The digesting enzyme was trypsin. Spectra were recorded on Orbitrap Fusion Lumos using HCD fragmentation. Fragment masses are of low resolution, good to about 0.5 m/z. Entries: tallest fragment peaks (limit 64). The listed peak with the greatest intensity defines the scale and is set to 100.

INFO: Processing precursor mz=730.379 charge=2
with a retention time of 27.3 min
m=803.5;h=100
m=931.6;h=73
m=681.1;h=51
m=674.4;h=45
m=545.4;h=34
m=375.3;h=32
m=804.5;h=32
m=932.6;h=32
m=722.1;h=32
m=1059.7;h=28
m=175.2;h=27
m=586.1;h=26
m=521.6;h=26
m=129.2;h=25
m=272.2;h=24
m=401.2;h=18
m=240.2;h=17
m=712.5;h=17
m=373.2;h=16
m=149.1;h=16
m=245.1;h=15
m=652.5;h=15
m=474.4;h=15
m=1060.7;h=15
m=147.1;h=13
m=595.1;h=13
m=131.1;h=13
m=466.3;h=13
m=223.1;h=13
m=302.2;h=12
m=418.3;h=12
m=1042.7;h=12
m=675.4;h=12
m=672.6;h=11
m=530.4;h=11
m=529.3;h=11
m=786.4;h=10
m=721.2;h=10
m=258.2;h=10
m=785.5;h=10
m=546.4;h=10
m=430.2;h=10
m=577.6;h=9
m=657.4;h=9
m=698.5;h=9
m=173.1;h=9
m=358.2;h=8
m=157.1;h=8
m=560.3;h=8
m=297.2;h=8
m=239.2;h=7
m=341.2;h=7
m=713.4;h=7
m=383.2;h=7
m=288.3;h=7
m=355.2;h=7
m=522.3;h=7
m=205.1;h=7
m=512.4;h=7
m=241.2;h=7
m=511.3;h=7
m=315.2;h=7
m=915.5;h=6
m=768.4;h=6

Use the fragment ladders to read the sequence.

With a charge of 2+, the precursor at m/z 730.379 amounts to 1458.743 Da as a neutral molecule.

y ions: C-terminus first, starting mass water plus a proton (19.018):
y1 175.2: +156.2 = R
y2 288.3: +113.1 = L/I
y3 375.3: +87.0 = S
y4 474.4: +99.1 = V
y5 545.4: +71.0 = A
y6 674.4: +129.0 = E
y7 803.5: +129.1 = E
y8 931.6: +128.1 = K/Q
y9 1059.7: +128.1 = K/Q
MH+ exceeds the last y ion by 400.1, corresponding to a stretch that the mass alone does not identify

b series from the N-terminal end, starting value H+ (1.007):
b 157.1: +156.1 = a gap (could be R, or G + V, in either order)
b 272.2: +115.1 = D
b 401.2: +129.0 = E
b 529.3: +128.1 = K/Q
b 657.4: +128.1 = K/Q
b 786.4: +129.0 = E
b 915.5: +129.1 = E

So far the sequence reads {156.1}DE(K/Q)(K/Q)EEAVSLR, with masses in place of the unread parts. Any L could be I.

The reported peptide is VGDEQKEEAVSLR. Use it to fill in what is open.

Gap 156.1 -> VG (156.090)
Peptide mass: 1458.731 Da (calculated).

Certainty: confident
Annotated peaks: 129.2 a2, 157.1 b2, 175.2 y1, 272.2 b3, 288.3 y2, 358.2 y3-NH3, 373.2 a4, 375.3 y3, 383.2 b4-H2O, 401.2 b4, 466.3 y8^2+, 474.4 y4, 511.3 b5-H2O, 512.4 b5-NH3, 529.3 b5, 530.4 y9^2+, 545.4 y5, 546.4 y5 iso1, 595.1 y10^2+, 652.5 y11^2+, 657.4 b6, 674.4 y6, 675.4 y6 iso1, 681.1 y12^2+, 768.4 b7-H2O, 785.5 y7-H2O, 786.4 b7, 803.5 y7, 804.5 y7 iso1, 915.5 b8, 931.6 y8, 932.6 y8 iso1, 1042.7 y9-NH3, 1059.7 y9, 1060.7 y9 iso1